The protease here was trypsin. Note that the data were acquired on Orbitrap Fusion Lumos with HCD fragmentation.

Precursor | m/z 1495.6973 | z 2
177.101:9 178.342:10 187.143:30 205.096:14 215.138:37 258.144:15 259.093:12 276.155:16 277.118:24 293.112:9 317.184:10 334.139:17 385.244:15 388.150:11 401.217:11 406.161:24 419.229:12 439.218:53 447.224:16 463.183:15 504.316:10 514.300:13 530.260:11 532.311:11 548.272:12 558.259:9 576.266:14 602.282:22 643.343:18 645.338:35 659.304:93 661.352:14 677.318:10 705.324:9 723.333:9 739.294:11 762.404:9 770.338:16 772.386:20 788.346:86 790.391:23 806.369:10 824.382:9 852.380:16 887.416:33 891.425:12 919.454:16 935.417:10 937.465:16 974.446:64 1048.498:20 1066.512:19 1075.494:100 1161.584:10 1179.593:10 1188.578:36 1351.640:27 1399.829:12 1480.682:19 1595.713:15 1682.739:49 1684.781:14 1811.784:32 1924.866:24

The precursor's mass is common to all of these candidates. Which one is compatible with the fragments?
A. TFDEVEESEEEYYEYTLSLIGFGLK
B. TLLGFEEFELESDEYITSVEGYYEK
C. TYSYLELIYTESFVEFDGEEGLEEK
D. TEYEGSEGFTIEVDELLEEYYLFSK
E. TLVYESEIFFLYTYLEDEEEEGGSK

(B)

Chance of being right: 99%
Fragment matches:
| m/z | ion |
|---|---|
| 177.101 | GF-CO internal |
| 187.143 | a(2) |
| 205.096 | GF internal |
| 215.138 | b(2) |
| 258.144 | y(2)-H2O |
| 259.093 | EE internal |
| 276.155 | y(2) |
| 277.118 | FE internal |
| 293.112 | EY internal |
| 334.139 | GFE internal |
| 385.244 | b(4) |
| 388.150 | FEE-H2O internal |
| 406.161 | FEE internal |
| 439.218 | y(3) |
| 447.224 | LGFE internal |
| 463.183 | GFEE internal |
| 504.316 | a(5) |
| 514.300 | b(5)-H2O |
| 532.311 | b(5) |
| 602.282 | y(4) |
| 643.343 | b(6)-H2O |
| 659.304 | y(5) |
| 661.352 | b(6) |
| 762.404 | a(7) |
| 770.338 | y(6)-H2O |
| 772.386 | b(7)-H2O |
| 788.346 | y(6) |
| 790.391 | b(7) |
| 887.416 | y(7) |
| 919.454 | b(8)-H2O |
| 937.465 | b(8) |
| 974.446 | y(8) |
| 1048.498 | b(9)-H2O |
| 1066.512 | b(9) |
| 1075.494 | y(9) |
| 1161.584 | b(10)-H2O |
| 1179.593 | b(10) |
| 1188.578 | y(10) |
| 1351.640 | y(11) |
| 1480.682 | y(12) |
| 1595.713 | y(13) |
| 1682.739 | y(14) |
| 1811.784 | y(15) |
| 1924.866 | y(16) |